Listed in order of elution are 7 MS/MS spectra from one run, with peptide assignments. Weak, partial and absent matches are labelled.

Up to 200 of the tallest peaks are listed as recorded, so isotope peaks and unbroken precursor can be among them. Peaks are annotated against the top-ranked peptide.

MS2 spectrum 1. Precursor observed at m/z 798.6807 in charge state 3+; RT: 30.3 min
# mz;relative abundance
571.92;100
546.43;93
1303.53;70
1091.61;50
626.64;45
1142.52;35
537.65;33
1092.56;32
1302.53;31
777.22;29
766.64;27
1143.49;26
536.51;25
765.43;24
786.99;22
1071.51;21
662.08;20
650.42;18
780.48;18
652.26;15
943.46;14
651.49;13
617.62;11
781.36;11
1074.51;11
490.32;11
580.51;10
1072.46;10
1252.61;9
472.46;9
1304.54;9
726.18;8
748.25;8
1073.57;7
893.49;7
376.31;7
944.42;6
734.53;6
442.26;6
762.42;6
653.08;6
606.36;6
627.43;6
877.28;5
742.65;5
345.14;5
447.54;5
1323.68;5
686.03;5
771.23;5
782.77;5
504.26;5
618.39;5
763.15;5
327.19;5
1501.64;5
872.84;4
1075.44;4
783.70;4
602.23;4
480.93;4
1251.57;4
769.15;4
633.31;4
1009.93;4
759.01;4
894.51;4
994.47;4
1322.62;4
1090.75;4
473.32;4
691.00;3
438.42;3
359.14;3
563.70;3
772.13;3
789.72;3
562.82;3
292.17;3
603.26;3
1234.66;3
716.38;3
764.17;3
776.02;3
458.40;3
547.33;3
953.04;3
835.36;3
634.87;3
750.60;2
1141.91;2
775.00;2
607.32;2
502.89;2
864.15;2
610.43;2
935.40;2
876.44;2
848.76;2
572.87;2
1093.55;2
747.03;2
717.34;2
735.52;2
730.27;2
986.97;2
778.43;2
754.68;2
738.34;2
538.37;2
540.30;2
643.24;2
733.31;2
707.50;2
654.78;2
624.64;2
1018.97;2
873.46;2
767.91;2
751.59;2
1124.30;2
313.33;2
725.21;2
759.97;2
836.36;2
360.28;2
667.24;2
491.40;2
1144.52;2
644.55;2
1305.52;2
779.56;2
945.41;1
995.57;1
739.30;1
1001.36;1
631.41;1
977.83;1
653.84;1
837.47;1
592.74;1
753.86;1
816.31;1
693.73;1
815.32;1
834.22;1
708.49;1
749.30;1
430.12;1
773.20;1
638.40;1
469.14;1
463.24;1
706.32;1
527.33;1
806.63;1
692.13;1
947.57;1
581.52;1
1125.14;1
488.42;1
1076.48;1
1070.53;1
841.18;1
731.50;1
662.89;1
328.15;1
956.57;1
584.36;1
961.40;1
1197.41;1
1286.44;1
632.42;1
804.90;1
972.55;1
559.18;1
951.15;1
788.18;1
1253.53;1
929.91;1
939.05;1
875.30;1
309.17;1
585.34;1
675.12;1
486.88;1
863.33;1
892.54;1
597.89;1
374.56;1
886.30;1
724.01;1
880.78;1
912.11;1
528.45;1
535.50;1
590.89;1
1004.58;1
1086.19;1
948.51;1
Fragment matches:
376.31 y1+
490.32 y2+
650.42 y3+
765.43 y4+
893.49 y5+
994.47 y6+
1091.61 y7+
546.43 y7++
1251.57 y8+
626.64 y8++
1322.62 y9+
662.08 y9++
1303.53 b8+
652.26 b8++
1501.64 b10+
876.44 y5-NH3+
1074.51 y7-NH3+
606.36 a3+
491.40 y2+ isotope
894.51 y5+ isotope
995.57 y6+ isotope
1075.44 y7-NH3+ isotope
1092.56 y7+ isotope
1304.54 b8+ isotope
Leading candidate: [+229.1629]-EN[+0.9840]C[+57.0215]M[+15.9949]YQAC[+57.0215]PTQDC[+57.0215]NK[+229.1629]
P(correct): 60%
Not ruled out: [+229.1629]-ENC[+57.0215]M[+15.9949]YQ[+0.9840]AC[+57.0215]PTQDC[+57.0215]NK[+229.1629] 30%
Localization is not certain.
Precursor neutral mass: 2393.020 Da

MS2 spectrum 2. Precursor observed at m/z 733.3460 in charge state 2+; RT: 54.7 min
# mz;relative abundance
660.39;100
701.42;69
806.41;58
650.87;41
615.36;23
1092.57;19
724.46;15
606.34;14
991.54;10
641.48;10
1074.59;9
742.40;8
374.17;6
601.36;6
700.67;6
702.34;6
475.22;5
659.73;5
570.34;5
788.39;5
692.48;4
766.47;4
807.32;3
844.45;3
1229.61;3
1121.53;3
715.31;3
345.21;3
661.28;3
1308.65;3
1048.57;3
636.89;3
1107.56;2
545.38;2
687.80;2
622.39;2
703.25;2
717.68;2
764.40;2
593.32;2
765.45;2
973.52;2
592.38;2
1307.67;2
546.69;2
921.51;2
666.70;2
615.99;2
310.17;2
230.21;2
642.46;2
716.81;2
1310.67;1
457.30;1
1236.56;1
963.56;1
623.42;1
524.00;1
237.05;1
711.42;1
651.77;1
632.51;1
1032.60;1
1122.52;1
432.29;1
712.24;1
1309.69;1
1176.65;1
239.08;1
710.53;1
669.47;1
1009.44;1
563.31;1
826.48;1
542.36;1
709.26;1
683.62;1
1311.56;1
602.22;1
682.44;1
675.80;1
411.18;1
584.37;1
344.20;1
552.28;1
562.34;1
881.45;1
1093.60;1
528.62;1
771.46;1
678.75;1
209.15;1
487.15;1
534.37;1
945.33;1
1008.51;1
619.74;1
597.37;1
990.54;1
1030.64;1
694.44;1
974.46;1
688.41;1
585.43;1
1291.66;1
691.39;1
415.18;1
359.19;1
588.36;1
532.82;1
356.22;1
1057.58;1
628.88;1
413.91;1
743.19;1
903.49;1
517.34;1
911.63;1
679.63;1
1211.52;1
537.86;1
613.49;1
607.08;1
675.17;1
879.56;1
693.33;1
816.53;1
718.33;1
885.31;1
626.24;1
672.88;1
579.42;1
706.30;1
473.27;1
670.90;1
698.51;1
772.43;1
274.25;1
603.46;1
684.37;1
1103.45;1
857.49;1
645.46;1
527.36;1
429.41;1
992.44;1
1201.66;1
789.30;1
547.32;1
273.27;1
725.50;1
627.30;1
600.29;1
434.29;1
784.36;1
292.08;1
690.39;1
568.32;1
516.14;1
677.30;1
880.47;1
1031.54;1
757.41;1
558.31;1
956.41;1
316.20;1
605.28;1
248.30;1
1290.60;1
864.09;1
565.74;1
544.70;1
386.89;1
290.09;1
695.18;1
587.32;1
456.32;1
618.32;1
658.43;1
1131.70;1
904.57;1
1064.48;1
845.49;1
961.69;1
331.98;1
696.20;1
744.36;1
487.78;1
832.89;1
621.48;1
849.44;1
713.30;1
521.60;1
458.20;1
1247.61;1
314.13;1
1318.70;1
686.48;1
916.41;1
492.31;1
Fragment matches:
374.17 y3+
475.22 y4+
622.39 y5+
806.41 y7+
1121.53 y10+
345.21 b1+
545.38 b3+
660.39 b4+
844.45 b6+
991.54 b7+
1092.57 b8+
1229.61 b9+
615.36 b9++
650.87 b10++
788.39 y7-H2O+
973.52 b7-H2O+
1074.59 b8-H2O+
606.34 b9-H2O++
724.46 precursor-H2O++
661.28 b4+ isotope
789.30 y7-H2O+ isotope
807.32 y7+ isotope
845.49 b6+ isotope
974.46 b7-H2O+ isotope
992.44 b7+ isotope
1093.60 b8+ isotope
1122.52 y10+ isotope
Leading candidate: [+229.1629]-DSLDPSFTHAM[+15.9949]
P(correct): 99%
Calculated mass: 1464.6758 Da
Intensity explained: 57%
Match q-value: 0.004
Precursor neutral mass: 1464.677 Da

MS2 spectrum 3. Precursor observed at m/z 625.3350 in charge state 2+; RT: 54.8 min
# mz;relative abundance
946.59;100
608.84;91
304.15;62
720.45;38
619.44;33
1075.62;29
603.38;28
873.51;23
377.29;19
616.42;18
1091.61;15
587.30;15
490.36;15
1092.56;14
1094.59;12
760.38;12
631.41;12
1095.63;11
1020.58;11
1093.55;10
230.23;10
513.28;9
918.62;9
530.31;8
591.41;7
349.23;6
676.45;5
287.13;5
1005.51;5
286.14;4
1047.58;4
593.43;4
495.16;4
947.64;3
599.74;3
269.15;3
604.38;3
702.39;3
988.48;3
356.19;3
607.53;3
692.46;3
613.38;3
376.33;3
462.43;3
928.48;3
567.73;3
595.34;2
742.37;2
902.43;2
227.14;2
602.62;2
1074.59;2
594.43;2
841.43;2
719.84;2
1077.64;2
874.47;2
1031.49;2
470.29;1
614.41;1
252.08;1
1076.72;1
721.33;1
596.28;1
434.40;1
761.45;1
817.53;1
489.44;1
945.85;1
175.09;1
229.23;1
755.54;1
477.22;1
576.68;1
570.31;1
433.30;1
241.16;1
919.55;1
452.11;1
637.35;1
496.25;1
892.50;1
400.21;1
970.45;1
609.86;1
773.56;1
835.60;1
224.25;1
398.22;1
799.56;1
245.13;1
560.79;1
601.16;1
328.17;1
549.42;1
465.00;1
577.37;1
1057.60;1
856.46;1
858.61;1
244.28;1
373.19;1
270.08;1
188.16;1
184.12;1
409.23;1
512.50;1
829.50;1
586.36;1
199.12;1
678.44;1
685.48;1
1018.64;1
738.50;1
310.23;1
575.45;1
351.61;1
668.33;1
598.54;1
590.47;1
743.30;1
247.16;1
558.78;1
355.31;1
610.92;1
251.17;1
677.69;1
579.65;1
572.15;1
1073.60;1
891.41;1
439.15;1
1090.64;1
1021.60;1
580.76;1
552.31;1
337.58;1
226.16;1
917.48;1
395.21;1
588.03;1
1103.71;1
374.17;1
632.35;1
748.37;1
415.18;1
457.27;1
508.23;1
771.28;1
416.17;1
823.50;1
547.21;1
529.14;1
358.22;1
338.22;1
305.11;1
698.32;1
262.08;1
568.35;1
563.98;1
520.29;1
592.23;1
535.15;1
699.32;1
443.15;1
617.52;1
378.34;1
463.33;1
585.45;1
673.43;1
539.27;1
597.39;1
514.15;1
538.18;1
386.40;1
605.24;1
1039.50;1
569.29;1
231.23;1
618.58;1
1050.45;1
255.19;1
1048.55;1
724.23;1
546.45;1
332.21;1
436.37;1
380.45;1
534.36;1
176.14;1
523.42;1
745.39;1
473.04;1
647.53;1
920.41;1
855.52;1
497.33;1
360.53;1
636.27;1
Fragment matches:
304.15 y2+
530.31 y4+
631.41 y5+
760.38 y6+
873.51 y7+
377.29 b1+
490.36 b2+
619.44 b3+
720.45 b4+
946.59 b6+
1075.62 b7+
286.14 y2-H2O+
287.13 y2-NH3+
513.28 y4-NH3+
613.38 y5-H2O+
742.37 y6-H2O+
702.39 b4-H2O+
928.48 b6-H2O+
349.23 a1+
462.43 a2+
591.41 a3+
692.46 a4+
1047.58 a7+
616.42 precursor-H2O++
378.34 b1+ isotope
514.15 y4-NH3+ isotope
614.41 y5-H2O+ isotope
632.35 y5+ isotope
721.33 b4+ isotope
743.30 y6-H2O+ isotope
761.45 y6+ isotope
874.47 y7+ isotope
947.64 b6+ isotope
1076.72 b7+ isotope
Leading candidate: [+229.1629]-FIETPEER
P(correct): 99%
Calculated mass: 1248.6553 Da
Intensity explained: 55%
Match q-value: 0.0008
Precursor neutral mass: 1248.655 Da

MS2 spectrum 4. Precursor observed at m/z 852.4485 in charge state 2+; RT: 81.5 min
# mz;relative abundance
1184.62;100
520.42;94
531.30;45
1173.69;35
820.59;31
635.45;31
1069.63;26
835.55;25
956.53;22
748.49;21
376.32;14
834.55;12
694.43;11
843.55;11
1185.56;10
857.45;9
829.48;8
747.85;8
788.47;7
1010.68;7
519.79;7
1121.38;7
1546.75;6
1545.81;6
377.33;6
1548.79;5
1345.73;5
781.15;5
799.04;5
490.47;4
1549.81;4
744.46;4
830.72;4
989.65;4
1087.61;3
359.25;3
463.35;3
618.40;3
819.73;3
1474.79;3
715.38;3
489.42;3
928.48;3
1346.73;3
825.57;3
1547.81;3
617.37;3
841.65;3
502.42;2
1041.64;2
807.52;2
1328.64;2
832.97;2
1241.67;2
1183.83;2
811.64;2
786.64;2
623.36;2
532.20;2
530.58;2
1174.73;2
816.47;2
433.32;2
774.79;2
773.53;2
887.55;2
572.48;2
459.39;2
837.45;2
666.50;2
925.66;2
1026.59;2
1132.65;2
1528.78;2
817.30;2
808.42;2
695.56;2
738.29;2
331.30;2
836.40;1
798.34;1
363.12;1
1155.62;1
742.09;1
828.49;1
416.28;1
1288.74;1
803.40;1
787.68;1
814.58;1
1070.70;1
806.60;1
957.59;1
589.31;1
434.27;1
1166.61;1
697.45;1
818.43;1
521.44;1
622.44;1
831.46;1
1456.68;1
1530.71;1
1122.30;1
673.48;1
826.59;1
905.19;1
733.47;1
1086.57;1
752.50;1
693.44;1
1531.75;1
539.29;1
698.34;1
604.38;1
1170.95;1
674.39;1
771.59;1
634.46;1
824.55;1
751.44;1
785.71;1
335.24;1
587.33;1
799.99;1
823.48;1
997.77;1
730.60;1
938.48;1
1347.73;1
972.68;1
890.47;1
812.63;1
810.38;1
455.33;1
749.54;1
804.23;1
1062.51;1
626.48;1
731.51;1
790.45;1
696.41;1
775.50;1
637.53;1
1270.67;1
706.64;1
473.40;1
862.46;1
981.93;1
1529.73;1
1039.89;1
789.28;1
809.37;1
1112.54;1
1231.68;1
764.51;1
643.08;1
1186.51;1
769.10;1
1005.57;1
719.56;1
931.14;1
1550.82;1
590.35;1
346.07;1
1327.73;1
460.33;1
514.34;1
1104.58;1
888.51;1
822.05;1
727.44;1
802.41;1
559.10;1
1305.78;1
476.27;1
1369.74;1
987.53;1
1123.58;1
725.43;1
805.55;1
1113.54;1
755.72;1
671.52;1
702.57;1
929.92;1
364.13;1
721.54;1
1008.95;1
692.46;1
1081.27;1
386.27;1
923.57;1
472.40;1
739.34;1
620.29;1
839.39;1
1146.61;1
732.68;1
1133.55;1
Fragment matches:
376.32 y1+
463.35 y2+
520.42 y3+
635.45 y4+
748.49 y5+
1010.68 y7+
1173.69 y8+
1345.73 y10+
359.25 b1+
531.30 b3+
694.43 b4+
857.45 b5+
956.53 b6+
1069.63 b7+
1184.62 b8+
1241.67 b9+
1328.64 b10+
502.42 y3-H2O+
617.37 y4-H2O+
618.40 y4-NH3+
928.48 a6+
1041.64 a7+
843.55 precursor-H2O++
521.44 y3+ isotope
532.20 b3+ isotope
695.56 b4+ isotope
749.54 y5+ isotope
957.59 b6+ isotope
1070.70 b7+ isotope
1174.73 y8+ isotope
1185.56 b8+ isotope
1346.73 y10+ isotope
Leading candidate: [+229.1629]-EGDYYVLN[+0.9840]GSK[+229.1629]
P(correct): 99%
Calculated mass: 1702.8820 Da
Intensity explained: 59%
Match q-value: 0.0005
Precursor neutral mass: 1702.882 Da

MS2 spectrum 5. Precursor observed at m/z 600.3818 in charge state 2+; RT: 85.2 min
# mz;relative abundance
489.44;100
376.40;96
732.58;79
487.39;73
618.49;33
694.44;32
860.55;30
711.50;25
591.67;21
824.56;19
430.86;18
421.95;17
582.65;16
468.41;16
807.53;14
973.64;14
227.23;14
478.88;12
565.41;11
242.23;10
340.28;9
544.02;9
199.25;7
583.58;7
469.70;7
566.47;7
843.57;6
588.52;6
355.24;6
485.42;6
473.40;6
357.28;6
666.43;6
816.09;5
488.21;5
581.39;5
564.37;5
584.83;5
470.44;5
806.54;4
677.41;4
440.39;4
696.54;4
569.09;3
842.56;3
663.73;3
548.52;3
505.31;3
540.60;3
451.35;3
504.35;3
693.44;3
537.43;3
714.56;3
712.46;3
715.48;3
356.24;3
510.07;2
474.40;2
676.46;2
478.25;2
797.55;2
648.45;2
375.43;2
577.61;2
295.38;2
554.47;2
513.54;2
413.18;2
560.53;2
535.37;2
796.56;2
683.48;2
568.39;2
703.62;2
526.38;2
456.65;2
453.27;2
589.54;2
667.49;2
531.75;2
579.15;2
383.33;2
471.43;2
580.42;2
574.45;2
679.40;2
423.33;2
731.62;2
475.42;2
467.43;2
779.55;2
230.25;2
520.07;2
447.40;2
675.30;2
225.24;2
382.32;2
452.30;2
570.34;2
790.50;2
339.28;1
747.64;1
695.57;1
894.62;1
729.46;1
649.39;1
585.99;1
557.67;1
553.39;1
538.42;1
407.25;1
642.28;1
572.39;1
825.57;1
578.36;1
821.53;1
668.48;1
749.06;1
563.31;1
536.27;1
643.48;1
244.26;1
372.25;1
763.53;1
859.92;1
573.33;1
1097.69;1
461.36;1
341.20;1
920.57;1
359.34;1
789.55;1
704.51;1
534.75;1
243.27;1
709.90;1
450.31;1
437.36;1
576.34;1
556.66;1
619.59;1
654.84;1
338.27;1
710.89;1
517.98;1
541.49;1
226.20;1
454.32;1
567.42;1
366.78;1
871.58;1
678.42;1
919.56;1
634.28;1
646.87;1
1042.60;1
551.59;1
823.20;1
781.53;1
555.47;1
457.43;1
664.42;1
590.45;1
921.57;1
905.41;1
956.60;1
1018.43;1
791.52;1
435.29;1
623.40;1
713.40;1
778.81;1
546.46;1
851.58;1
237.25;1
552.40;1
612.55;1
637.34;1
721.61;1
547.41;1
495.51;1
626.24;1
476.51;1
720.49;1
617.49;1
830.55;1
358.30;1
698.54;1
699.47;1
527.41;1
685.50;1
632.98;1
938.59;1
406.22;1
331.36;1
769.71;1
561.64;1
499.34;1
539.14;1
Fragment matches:
376.40 y1+
489.44 y2+
618.49 y3+
732.58 y4+
860.55 y5+
430.86 y5++
973.64 y6+
487.39 y6++
544.02 y7++
227.23 b2+
340.28 b3+
468.41 b4+
711.50 b6+
824.56 b7+
714.56 y4-H2O+
842.56 y5-H2O+
843.57 y5-NH3+
421.95 y5-H2O++
451.35 b4-NH3+
564.37 b5-H2O+
565.41 b5-NH3+
693.44 b6-H2O+
694.44 b6-NH3+
806.54 b7-H2O+
807.53 b7-NH3+
199.25 a2+
440.39 a4+
554.47 a5+
683.48 a6+
796.56 a7+
591.67 precursor-H2O++
619.59 y3+ isotope
695.57 b6-NH3+ isotope
712.46 b6+ isotope
825.57 b7+ isotope
Leading candidate: LLLQNELK[+229.1629]
P(correct): 99%
Calculated mass: 1198.7488 Da
Intensity explained: 67%
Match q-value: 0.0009
Precursor neutral mass: 1198.749 Da

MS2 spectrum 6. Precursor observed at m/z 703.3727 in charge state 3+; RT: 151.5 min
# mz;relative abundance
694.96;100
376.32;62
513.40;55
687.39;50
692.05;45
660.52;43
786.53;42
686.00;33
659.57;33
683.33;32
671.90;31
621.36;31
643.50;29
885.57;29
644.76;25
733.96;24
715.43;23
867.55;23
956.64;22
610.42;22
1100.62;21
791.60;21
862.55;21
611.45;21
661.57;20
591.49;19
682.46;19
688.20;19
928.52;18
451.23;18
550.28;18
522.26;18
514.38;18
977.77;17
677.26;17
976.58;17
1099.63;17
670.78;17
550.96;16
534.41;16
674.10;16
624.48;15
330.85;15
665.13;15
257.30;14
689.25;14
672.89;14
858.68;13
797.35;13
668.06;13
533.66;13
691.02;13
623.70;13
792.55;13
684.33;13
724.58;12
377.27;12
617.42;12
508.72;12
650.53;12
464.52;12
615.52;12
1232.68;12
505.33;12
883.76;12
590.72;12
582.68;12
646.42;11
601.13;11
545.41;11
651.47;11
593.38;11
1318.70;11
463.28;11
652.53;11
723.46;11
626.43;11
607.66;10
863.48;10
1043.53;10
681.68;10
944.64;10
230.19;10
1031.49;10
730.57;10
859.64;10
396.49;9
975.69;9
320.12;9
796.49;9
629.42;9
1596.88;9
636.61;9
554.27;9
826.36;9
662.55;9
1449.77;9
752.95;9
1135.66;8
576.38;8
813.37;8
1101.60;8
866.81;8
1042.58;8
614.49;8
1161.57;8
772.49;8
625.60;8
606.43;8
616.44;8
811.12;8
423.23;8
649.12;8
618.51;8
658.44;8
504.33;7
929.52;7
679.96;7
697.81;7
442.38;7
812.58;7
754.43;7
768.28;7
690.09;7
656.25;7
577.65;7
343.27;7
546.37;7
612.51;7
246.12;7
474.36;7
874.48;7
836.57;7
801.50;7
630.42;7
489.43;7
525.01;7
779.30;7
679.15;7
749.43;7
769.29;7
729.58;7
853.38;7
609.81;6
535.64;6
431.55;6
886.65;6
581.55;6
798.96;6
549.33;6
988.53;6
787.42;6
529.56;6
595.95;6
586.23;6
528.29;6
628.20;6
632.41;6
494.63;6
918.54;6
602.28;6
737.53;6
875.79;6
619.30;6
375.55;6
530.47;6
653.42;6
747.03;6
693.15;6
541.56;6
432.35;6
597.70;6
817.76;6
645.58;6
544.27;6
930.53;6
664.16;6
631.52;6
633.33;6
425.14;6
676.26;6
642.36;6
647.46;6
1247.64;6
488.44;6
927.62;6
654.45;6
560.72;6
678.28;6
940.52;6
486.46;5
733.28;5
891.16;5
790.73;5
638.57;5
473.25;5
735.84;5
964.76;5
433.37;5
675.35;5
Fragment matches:
376.32 y1+
513.40 y2+
257.30 y2++
660.52 y3+
330.85 y3++
791.60 y4+
396.49 y4++
862.55 y5+
505.33 y6++
883.76 y14++
343.27 b1+
928.52 b7+
1042.58 b8+
1099.63 b9+
550.28 b9++
659.57 b11++
626.43 b4-NH3+
682.46 b5-H2O+
796.49 b6-NH3+
650.53 b11-H2O++
643.50 b4+ or y3-NH3+
377.27 y1+ isotope
514.38 y2+ isotope
661.57 y3+ isotope
792.55 y4+ isotope
863.48 y5+ isotope
929.52 b7+ isotope
Leading candidate: [+229.1629]-LGQN[+0.9840]GLDNGFAMFHK[+229.1629]
P(correct): 80%
Not ruled out: [+229.1629]-LGQ[+0.9840]NGLDNGFAMFHK[+229.1629] 10%; [+229.1629]-LGQNGLDN[+0.9840]GFAMFHK[+229.1629] 5%
Localization is not certain.
Precursor neutral mass: 2107.096 Da

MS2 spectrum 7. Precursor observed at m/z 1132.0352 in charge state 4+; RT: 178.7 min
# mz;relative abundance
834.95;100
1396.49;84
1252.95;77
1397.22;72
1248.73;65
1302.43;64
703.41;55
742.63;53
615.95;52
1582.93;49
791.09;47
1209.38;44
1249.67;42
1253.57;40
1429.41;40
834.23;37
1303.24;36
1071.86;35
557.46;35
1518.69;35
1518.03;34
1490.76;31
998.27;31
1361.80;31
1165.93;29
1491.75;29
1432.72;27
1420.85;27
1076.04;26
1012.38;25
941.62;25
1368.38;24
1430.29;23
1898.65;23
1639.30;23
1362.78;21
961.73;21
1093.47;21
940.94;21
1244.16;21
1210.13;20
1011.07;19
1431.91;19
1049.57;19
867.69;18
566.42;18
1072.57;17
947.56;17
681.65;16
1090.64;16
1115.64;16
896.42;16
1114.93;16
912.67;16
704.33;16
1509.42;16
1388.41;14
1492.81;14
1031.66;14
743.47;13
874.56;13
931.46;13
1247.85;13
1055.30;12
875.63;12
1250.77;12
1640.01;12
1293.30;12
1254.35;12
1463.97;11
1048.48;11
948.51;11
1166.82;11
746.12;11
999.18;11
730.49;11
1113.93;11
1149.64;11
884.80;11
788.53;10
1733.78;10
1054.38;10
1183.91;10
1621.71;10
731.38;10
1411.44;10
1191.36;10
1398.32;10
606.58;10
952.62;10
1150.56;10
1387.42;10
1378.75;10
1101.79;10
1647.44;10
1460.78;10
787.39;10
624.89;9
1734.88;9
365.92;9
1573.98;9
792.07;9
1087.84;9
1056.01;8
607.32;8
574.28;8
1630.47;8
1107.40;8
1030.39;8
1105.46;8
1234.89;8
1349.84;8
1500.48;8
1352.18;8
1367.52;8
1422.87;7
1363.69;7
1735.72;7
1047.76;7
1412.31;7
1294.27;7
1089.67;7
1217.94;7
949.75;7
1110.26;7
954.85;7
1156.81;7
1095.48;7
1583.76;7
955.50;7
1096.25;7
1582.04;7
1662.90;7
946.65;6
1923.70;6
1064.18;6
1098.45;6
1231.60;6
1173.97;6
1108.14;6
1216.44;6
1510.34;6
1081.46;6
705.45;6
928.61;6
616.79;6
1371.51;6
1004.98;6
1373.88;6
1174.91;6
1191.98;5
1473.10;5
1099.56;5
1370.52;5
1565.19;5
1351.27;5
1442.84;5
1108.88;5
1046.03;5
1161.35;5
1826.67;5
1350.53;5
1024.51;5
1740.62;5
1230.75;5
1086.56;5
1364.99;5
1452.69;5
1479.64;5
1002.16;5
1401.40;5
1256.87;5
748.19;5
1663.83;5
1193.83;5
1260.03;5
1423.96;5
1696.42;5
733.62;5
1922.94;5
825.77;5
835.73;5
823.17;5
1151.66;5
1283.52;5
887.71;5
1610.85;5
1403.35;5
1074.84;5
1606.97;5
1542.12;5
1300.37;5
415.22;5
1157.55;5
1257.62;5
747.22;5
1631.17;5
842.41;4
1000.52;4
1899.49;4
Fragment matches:
730.49 y4+
365.92 y4++
787.39 y5+
874.56 y6+
742.63 y11++
791.09 y12++
998.27 y17++
1071.86 y18++
1114.93 y19++
1165.93 y20++
1209.38 y21++
1252.95 y22++
1302.43 y23++
1396.49 y25++
931.46 y25+++
1431.91 y26++
1518.03 y28++
1012.38 y28+++
574.28 b3+
703.41 b4+
947.56 b6+
1048.48 b7+
1149.64 b8+
1248.73 b9+
1361.80 b10+
1490.76 b11+
1662.90 b13+
1733.78 b14+
1429.41 b26++
1463.97 b27-H2O++
704.33 b4+ isotope
948.51 b6+ isotope
1249.67 b9+ isotope
1362.78 b10+ isotope
1491.75 b11+ isotope
1663.83 b13+ isotope
1734.88 b14+ isotope
Leading candidate: [+229.1629]-QSEEPFTTVLEN[+0.9840]GAGMVSSTSFNGGVSPHNWGDSGPPC[+57.0215]K[+229.1629] selected as M+1
P(correct): 35%
Not ruled out: [+229.1629]-QSEEPFTTVLENGAGMVSSTSFN[+0.9840]GGVSPHNWGDSGPPC[+57.0215]K[+229.1629] selected as M+1 25%; [+229.1629]-Q[+0.9840]SEEPFTTVLENGAGMVSSTSFNGGVSPHNWGDSGPPC[+57.0215]K[+229.1629] selected as M+1 25%
Precursor neutral mass: 4524.112 Da (M+1 peak)

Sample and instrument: organism=Homo sapiens. Sample details: run type: fraction series; strain: Jurkat; material: cells; health: T-cell acute lymphoblastic leukemia cell line; time: 4 hours; tmt channels: vehicle (DMSO) x3, ALV1 1 µM, ALV2 1 µM; fraction: 24. Protease used: trypsin. Instrument used: Orbitrap Fusion Lumos. Fragmentation used: CID. Expect fragment mass errors of up to 0.5 m/z.